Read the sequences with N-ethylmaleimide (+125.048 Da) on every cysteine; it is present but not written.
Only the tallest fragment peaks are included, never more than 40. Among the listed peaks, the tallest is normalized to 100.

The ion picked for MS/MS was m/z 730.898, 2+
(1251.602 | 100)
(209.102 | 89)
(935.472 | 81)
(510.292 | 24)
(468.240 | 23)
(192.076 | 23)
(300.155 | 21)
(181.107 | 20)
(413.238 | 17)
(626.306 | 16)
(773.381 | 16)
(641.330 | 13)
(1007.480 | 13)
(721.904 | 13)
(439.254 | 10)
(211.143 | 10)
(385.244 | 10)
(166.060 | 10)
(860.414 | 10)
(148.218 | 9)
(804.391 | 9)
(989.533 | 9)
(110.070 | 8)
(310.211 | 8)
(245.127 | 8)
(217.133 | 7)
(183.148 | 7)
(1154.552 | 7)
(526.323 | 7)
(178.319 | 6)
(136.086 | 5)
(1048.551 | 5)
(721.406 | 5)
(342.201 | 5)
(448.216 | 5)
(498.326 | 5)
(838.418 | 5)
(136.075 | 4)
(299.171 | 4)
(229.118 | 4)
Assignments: 838.418 y6, 935.472 y7, 468.240 y7²⁺, 1048.551 y8, 300.155 b3, 413.238 b4, 526.323 b5, 385.244 a4, 498.326 a5, 342.201 int. DLI, 439.254 int. DLIP, 136.075 Imm-Y
ID: LADLIPPQQFYR [90%]
Elemental formula: C69H105N17O18 | Intensity explained: 30% | Neutral mass: 1459.781 Da | Residues the ladder does not order: L1-D3, P7-R12
Looks chimeric with: AHPFFSPIDWDK (2+), giving 209.102 b2, 448.216 y3, 773.381 y6, 860.414 y7, 1007.480 y8, 1154.552 y9, 1251.602 y10

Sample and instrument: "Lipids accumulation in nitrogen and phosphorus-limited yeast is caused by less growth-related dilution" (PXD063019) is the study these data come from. Organisms in this study: Yarrowia lipolytica and Rhodotorula toruloides. Protein digestion was performed with trypsin. Ions fragmented via HCD.